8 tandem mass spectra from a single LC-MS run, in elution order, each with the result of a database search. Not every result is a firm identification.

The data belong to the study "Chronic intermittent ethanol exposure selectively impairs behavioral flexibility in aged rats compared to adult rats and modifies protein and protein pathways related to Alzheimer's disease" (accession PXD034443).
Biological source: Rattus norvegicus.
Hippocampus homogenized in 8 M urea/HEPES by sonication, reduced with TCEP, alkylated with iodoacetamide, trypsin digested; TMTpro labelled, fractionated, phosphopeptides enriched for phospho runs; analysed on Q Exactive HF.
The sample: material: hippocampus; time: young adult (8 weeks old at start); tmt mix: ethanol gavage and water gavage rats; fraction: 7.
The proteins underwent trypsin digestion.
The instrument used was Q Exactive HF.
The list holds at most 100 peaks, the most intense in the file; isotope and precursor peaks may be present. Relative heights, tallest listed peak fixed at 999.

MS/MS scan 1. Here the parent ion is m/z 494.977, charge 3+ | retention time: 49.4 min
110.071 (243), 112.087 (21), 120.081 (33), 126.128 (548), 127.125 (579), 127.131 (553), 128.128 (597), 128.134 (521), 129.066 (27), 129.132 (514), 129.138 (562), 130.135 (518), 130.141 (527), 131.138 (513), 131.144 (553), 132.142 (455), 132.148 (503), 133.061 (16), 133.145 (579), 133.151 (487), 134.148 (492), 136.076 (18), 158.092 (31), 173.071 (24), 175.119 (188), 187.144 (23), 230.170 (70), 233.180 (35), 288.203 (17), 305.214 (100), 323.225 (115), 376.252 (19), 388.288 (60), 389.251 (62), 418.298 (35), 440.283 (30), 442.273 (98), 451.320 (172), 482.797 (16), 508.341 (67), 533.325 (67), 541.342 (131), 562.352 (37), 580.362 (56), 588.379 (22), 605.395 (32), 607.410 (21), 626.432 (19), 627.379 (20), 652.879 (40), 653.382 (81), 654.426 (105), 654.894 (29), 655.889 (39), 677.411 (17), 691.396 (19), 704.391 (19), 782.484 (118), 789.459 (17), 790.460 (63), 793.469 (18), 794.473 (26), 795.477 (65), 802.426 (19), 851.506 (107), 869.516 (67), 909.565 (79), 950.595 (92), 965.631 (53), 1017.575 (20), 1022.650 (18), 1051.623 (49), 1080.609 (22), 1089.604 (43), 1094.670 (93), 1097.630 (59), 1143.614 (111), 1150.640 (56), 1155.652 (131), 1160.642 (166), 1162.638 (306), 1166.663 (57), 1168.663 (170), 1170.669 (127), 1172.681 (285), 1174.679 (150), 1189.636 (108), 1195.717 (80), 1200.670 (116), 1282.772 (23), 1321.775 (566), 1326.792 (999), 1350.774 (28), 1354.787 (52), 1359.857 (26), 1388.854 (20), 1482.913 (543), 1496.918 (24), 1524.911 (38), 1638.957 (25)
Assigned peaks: 112.09 imm R-NH3 | 126.13 reporter | 127.13 reporter | 127.13 reporter | 128.13 reporter | 128.13 reporter | 129.13 reporter | 129.14 reporter | 130.14 reporter | 130.14 reporter | 131.14 reporter | 131.14 reporter | 132.14 reporter | 132.15 reporter | 133.15 reporter | 133.15 reporter | 134.15 reporter | 158.09 y1-NH3 | 175.12 y1 | 288.20 y2 | 305.21 tag ion | 389.25 y3 | 418.30 b1 | 533.33 b2 | 950.60 y5 | 965.63 b3 | 1094.67 b4 | 1195.72 b5 | 1482.91 p
Rank 1: [+304.2071]-LDK[+304.2071]ETLR
Match confidence: probable

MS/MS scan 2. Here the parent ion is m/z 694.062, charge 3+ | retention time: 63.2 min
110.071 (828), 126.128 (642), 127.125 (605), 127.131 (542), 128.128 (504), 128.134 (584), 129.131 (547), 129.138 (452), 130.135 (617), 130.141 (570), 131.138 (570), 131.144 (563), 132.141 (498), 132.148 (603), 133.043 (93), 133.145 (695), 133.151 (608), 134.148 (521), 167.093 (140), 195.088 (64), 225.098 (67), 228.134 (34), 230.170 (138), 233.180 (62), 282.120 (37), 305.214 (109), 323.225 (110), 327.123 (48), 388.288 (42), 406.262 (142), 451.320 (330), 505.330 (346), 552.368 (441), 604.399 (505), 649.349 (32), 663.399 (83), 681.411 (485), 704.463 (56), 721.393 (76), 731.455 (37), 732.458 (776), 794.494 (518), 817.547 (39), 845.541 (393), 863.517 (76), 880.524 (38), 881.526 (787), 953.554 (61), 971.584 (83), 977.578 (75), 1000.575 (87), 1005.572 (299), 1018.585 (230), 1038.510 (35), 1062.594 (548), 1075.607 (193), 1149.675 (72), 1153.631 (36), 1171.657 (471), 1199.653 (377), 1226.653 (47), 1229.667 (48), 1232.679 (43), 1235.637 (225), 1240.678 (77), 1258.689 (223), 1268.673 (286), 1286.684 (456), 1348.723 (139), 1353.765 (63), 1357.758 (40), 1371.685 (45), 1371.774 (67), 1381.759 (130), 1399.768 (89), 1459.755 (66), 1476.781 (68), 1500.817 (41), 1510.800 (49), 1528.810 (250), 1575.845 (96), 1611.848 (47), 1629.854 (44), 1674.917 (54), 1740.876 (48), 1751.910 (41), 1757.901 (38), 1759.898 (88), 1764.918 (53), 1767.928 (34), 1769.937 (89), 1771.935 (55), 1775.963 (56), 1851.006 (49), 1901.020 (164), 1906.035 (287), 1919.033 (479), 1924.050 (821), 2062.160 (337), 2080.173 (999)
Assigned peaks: 110.07 imm H | 126.13 reporter | 127.13 reporter | 127.13 reporter | 128.13 reporter | 128.13 reporter | 129.13 reporter | 129.14 reporter | 130.14 reporter | 130.14 reporter | 131.14 reporter | 131.14 reporter | 132.14 reporter | 132.15 reporter | 133.04 imm C(cam) | 133.15 reporter | 133.15 reporter | 134.15 reporter | 167.09 GH-CO internal | 195.09 GH internal | 225.10 HS internal | 228.13 VQ internal | 282.12 GHS internal | 305.21 tag ion | 406.26 b1 | 451.32 y1 | 505.33 b2 | 552.37 y2 | 604.40 b3 | 663.40 y3-H2O | 681.41 y3 | 704.46 a4 | 732.46 b4 | 794.49 y4 | 817.55 a5 | 845.54 b5 | 863.52 y5-H2O | 881.53 y5 | 977.58 a6 | 1000.58 y6-H2O | 1005.57 b6 | 1018.59 y6 | 1062.59 b7 | 1075.61 y7 | 1171.66 a8 | 1199.65 b8 | 1235.64 y8 | 1258.69 a9 | 1268.67 b9-H2O | 1286.68 b9 | 1348.72 y9 | 1371.77 a10 | 1381.76 b10-H2O | 1399.77 b10 | 1459.76 y10-NH3 | 1476.78 y10 | 1500.82 a11 | 1510.80 b11-H2O | 1528.81 b11 | 1575.85 y11 | 1611.85 b12-H2O | 1629.85 b12 | 1674.92 y12 | 2080.17 p
Rank 1: [+304.2071]-TVVQLC[+57.0215]GHSLETK[+304.2071]
Match confidence: secure

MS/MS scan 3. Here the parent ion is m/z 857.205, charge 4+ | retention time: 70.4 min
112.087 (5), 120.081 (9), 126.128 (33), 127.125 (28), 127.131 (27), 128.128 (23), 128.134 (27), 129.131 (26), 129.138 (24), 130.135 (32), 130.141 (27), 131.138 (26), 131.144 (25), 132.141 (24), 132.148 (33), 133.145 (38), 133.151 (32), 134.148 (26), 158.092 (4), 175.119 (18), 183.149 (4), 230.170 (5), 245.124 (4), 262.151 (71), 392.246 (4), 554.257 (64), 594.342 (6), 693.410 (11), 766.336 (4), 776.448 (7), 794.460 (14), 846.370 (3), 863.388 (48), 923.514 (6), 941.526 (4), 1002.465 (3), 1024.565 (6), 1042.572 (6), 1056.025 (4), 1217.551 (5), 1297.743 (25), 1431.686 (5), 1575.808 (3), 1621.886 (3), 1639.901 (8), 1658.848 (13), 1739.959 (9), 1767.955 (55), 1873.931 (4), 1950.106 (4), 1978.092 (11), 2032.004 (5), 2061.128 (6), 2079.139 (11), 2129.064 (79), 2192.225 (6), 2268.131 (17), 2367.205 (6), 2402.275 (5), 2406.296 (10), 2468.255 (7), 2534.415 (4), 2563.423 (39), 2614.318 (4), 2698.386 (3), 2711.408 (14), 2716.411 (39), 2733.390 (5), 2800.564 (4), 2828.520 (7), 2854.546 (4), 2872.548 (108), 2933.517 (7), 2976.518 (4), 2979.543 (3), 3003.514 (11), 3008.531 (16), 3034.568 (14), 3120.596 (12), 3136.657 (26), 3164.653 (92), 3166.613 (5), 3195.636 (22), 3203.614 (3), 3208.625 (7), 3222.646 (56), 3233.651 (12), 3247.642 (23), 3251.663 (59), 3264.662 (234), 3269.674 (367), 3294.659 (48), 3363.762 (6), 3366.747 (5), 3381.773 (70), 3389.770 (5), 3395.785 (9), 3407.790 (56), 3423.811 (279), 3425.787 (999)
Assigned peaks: 112.09 imm R-NH3 | 120.08 imm F | 126.13 reporter | 127.13 reporter | 127.13 reporter | 128.13 reporter | 128.13 reporter | 129.13 reporter | 129.14 reporter | 130.14 reporter | 130.14 reporter | 131.14 reporter | 131.14 reporter | 132.14 reporter | 132.15 reporter | 133.15 reporter | 133.15 reporter | 134.15 reporter | 158.09 y1-NH3 | 175.12 y1 | 245.12 y2-NH3 | 262.15 y2 | 392.25 b1 | 554.26 y4 | 594.34 b3 | 693.41 b4 | 766.34 y6 | 776.45 b5-H2O | 794.46 b5 | 846.37 y7-NH3 | 863.39 y7 | 923.51 b6-H2O | 941.53 b6 | 1002.47 y8-NH3 | 1024.57 b7-H2O | 1042.57 b7 | 1056.03 y19-H2O++ | 1217.55 y10-NH3 | 1297.74 b9 | 1431.69 y12-NH3 | 1621.89 b13-H2O | 1639.90 b13 | 1658.85 y14 | 1739.96 a14 | 1767.96 b14 | 1873.93 y16 | 1950.11 a16 | 1978.09 b16 | 2032.00 y18 | 2061.13 b17-H2O | 2079.14 b17 | 2129.06 y19 | 2192.23 b18 | 2268.13 y20-NH3 | 2367.21 y21-NH3 | 2468.26 y22-NH3 | 2563.42 b21 | 2614.32 y23-H2O | 2733.39 y24 | 2854.55 b24-H2O | 2872.55 b24 | 2933.52 y26 | 3034.57 y27 | 3136.66 a26 | 3164.65 b26 | 3233.65 b27-H2O | 3251.66 b27 | 3425.79 p
Rank 1: [+304.2071]-STTVTFTVRPGTSQPITLQSRPPDYESR
Match confidence: probable

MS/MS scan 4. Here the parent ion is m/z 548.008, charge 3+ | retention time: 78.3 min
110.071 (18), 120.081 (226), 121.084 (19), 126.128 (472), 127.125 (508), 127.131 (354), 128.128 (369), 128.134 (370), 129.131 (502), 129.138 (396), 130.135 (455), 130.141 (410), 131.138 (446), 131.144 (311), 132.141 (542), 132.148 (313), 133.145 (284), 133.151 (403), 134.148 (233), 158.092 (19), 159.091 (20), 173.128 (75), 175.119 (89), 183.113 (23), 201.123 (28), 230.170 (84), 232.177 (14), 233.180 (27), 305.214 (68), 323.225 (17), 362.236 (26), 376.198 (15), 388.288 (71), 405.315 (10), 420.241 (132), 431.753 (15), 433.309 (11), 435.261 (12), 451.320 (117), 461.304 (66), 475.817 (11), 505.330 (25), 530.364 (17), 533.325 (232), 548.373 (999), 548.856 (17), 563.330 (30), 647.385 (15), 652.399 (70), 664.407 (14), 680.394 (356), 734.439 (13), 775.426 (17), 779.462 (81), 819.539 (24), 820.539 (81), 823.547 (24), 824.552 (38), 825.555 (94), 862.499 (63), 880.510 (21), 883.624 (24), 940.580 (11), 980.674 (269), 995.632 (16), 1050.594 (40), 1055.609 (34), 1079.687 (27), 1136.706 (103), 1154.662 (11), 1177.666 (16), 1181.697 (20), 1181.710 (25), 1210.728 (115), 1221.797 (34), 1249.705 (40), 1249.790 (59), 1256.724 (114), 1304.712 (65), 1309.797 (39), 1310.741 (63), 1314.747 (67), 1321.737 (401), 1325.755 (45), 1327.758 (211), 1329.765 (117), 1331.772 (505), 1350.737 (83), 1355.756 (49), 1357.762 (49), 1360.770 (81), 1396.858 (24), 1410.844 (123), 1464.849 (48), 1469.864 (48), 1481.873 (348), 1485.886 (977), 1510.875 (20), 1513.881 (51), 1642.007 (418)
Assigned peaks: 120.08 imm F | 121.08 imm F iso1 | 126.13 reporter | 127.13 reporter | 127.13 reporter | 128.13 reporter | 128.13 reporter | 129.13 reporter | 129.14 reporter | 130.14 reporter | 130.14 reporter | 131.14 reporter | 131.14 reporter | 132.14 reporter | 132.15 reporter | 133.15 reporter | 133.15 reporter | 134.15 reporter | 158.09 y1-NH3 | 159.09 imm W | 175.12 y1 | 305.21 tag ion | 362.24 b1 | 376.20 y3-NH3 | 433.31 a2 | 461.30 b2 | 563.33 y5 | 647.39 b3 | 995.63 y6 | 1079.69 b4 | 1136.71 b5 | 1181.71 y7 | 1221.80 a6 | 1249.79 b6 | 1396.86 b7 | 1642.01 p
Rank 1: [+304.2071]-GVWK[+304.2071]GLFAR
Match confidence: probable

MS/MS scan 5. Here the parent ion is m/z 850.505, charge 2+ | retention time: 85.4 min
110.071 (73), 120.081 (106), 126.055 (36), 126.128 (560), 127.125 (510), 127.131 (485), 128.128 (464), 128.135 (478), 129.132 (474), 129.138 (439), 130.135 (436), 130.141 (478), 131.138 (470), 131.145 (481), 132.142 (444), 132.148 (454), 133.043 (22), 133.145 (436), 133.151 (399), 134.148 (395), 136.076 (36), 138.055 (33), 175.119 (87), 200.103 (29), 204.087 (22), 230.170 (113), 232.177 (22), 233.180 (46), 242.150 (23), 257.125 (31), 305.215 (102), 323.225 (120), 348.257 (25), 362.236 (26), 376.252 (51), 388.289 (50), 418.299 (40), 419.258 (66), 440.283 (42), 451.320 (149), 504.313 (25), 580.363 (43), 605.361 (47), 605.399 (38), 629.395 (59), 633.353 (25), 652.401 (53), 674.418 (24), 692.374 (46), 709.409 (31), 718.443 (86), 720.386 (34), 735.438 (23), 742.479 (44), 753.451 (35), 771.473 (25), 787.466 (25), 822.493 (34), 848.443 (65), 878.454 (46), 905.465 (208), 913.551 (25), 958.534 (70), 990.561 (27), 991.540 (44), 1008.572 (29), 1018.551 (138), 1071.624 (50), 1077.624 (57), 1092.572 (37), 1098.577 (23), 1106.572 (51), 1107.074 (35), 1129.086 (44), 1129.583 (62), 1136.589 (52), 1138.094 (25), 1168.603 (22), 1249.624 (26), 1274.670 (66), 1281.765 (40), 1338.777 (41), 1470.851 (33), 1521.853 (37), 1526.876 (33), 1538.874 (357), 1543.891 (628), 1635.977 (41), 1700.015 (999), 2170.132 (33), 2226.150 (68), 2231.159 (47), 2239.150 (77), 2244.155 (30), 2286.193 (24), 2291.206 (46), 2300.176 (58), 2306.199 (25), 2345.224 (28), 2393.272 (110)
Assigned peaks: 126.13 reporter | 127.13 reporter | 127.13 reporter | 128.13 reporter | 128.14 reporter | 129.13 reporter | 129.14 reporter | 130.14 reporter | 130.14 reporter | 131.14 reporter | 131.15 reporter | 132.14 reporter | 132.15 reporter | 133.15 reporter | 133.15 reporter | 134.15 reporter | 175.12 y1 | 305.22 tag ion | 362.24 b1 | 419.26 b2 | 629.40 b4 | 742.48 b5 | 787.47 y7 | 913.55 b7 | 958.53 y9 | 1071.62 y10 | 1281.77 y12 | 1338.78 y13 | 1700.02 p
Rank 1: [+304.2071]-GGPILGNVTIVAER
Match confidence: probable

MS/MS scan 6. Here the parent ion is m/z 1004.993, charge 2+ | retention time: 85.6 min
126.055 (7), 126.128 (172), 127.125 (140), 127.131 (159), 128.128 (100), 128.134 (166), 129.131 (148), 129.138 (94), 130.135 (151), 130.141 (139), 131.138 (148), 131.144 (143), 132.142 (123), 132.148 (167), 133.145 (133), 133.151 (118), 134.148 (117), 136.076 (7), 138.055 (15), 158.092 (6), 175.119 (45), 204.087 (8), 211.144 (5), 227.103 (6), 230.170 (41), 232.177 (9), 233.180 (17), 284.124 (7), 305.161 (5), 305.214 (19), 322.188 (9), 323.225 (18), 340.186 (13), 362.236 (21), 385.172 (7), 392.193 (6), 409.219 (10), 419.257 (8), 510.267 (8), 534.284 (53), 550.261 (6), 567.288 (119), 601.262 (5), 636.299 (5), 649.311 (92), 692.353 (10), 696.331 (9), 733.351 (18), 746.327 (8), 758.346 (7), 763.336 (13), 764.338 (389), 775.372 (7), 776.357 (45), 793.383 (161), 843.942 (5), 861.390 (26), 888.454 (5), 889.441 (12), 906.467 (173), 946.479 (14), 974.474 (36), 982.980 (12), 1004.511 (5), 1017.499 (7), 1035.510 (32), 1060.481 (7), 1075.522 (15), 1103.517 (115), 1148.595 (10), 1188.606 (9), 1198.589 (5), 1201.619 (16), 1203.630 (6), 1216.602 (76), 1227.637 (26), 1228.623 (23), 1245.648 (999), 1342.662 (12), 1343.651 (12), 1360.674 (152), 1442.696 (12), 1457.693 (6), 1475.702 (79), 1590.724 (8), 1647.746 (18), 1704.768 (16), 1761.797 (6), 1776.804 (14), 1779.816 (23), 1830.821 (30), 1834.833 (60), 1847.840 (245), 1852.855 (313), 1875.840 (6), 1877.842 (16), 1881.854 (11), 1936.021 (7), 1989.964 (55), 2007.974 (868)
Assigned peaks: 126.13 reporter | 127.13 reporter | 127.13 reporter | 128.13 reporter | 128.13 reporter | 129.13 reporter | 129.14 reporter | 130.14 reporter | 130.14 reporter | 131.14 reporter | 131.14 reporter | 132.14 reporter | 132.15 reporter | 133.15 reporter | 133.15 reporter | 134.15 reporter | 158.09 y1-NH3 | 175.12 y1 | 211.14 PL internal | 227.10 PE internal | 284.12 PEG internal | 305.16 y2-NH3 | 305.21 tag ion | 322.19 y2 | 340.19 PLE internal | 362.24 b1 | 385.17 PEGT internal | 392.19 y3-NH3 | 409.22 y3 | 419.26 b2 | 510.27 y4 | 534.28 b3 | 550.26 y5-NH3 | 567.29 y5 | 649.31 b4 | 696.33 y6 | 746.33 b5-H2O | 764.34 b5 | 775.37 y7-H2O | 776.36 y7-NH3 | 793.38 y7 | 861.39 b6 | 888.45 y8-H2O | 889.44 y8-NH3 | 906.47 y8 | 946.48 a7 | 974.47 b7 | 1017.50 y9-H2O | 1035.51 y9 | 1075.52 a8 | 1103.52 b8 | 1148.60 y10 | 1188.61 a9 | 1198.59 b9-H2O | 1216.60 b9 | 1227.64 y11-H2O | 1228.62 y11-NH3 | 1245.65 y11 | 1342.66 y12-H2O | 1360.67 y12 | 1442.70 b11 | 1457.69 y13-H2O | 1475.70 y13 | 1590.72 y14 | 1647.75 y15
Rank 1: [+304.2071]-GGDDDPLELPEGTSFR
Match confidence: secure

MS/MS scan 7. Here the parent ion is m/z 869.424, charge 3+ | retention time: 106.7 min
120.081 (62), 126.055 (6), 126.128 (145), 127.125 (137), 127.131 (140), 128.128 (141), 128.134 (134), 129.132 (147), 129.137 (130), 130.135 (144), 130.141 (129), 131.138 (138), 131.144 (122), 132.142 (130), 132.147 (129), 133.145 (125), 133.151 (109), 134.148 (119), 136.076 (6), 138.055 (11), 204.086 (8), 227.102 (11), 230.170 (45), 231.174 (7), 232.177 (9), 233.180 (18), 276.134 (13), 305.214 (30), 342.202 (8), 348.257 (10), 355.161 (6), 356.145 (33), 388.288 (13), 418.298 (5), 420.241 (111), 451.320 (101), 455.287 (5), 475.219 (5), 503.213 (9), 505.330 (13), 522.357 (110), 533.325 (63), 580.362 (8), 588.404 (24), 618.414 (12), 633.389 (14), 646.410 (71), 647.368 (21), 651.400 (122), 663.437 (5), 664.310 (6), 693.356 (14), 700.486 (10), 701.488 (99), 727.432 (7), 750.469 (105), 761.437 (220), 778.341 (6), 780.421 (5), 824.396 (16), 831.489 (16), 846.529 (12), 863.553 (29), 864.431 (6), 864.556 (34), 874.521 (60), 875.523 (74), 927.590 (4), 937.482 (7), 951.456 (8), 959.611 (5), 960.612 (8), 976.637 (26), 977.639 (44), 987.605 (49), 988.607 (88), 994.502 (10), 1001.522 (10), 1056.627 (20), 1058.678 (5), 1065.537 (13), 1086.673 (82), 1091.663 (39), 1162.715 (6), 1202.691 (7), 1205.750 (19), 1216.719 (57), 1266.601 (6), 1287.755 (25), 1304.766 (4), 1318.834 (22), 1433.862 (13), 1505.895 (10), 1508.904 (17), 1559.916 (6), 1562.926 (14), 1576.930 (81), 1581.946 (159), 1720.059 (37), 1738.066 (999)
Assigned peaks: 120.08 imm F | 126.13 reporter | 127.13 reporter | 127.13 reporter | 128.13 reporter | 128.13 reporter | 129.13 reporter | 129.14 reporter | 130.14 reporter | 130.14 reporter | 131.14 reporter | 131.14 reporter | 132.14 reporter | 132.15 reporter | 133.15 reporter | 133.15 reporter | 134.15 reporter | 305.21 tag ion | 664.31 y5 | 693.36 b3 | 824.40 b4 | 864.43 y7 | 937.48 b5 | 951.46 y8 | 994.50 b6 | 1065.54 b7 | 1266.60 y11
Rank 1: [+304.2071]-MEQMLGAFQSDLSSISC[+57.0215]EIR
Match confidence: uncertain

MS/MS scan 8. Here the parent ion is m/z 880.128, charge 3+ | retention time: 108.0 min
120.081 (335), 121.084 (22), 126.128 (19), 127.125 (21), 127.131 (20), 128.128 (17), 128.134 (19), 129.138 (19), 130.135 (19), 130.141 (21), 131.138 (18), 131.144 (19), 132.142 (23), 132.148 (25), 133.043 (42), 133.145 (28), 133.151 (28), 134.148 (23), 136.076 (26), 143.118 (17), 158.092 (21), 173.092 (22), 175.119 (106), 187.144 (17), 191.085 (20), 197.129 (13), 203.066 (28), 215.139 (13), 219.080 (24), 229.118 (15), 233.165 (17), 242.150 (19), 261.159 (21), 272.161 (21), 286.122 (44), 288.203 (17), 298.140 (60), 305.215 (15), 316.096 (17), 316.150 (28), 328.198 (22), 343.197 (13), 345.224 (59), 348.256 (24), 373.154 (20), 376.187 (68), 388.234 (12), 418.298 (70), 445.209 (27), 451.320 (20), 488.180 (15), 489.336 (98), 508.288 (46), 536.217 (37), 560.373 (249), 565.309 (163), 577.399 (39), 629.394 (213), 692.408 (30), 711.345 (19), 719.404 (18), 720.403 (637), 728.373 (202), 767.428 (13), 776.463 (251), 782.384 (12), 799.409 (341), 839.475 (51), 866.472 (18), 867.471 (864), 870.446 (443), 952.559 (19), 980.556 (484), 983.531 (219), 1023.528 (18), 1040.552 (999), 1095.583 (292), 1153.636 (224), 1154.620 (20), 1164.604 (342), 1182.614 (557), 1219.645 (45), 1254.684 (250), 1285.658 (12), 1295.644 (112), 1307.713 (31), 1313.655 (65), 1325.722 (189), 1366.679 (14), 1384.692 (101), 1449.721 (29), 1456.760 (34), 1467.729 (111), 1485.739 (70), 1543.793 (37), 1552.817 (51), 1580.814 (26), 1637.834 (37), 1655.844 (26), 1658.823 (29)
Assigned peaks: 120.08 imm F | 121.08 imm F iso1 | 126.13 reporter | 127.13 reporter | 127.13 reporter | 128.13 reporter | 128.13 reporter | 129.14 reporter | 130.14 reporter | 130.14 reporter | 131.14 reporter | 131.14 reporter | 132.14 reporter | 132.15 reporter | 133.04 imm C(cam) | 133.15 reporter | 133.15 reporter | 134.15 reporter | 136.08 imm Y | 158.09 y1-NH3 | 173.09 AT internal | 175.12 y1 | 187.14 TL-CO internal | 191.09 SM-CO internal | 197.13 TL-H2O internal | 203.07 DS internal | 215.14 TL internal | 219.08 SM internal | 229.12 LD internal | 233.17 FL-CO internal | 242.15 GLA internal | 261.16 FL internal | 272.16 TLG internal | 288.20 y2 | 298.14 LDS-H2O internal | 305.22 tag ion | 316.15 LDS internal | 328.20 y3-NH3 | 343.20 ATLG internal | 345.22 y3 | 376.19 FLD internal | 418.30 b1 | 489.34 b2 | 508.29 y4 | 536.22 C[+57.0215]FLD internal | 560.37 b3 | 565.31 y5 | 692.41 a4 | 711.35 y6-NH3 | 720.40 b4 | 728.37 y6 | 782.38 y7-NH3 | 799.41 y7 | 839.48 a5 | 867.47 b5 | 870.45 y8 | 952.56 a6 | 980.56 b6 | 983.53 y9 | 1023.53 y10-NH3 | 1040.55 y10 | 1095.58 b7 | 1153.64 y11 | 1154.62 a8 | 1164.60 b8-H2O | 1182.61 b8 | 1254.68 y12 | 1285.66 a9 | 1295.64 b9-H2O | 1307.71 y13-H2O | 1313.66 b9 | 1325.72 y13 | 1366.68 b10-H2O | 1384.69 b10 | 1456.76 y14 | 1467.73 b11-H2O | 1485.74 b11 | 1543.79 y15 | 1580.81 b12-H2O | 1637.83 b13-H2O | 1655.84 b13 | 1658.82 y16
Rank 1: [+304.2071]-LAAC[+57.0215]FLDSMATLGLAAYGYGIR
Match confidence: secure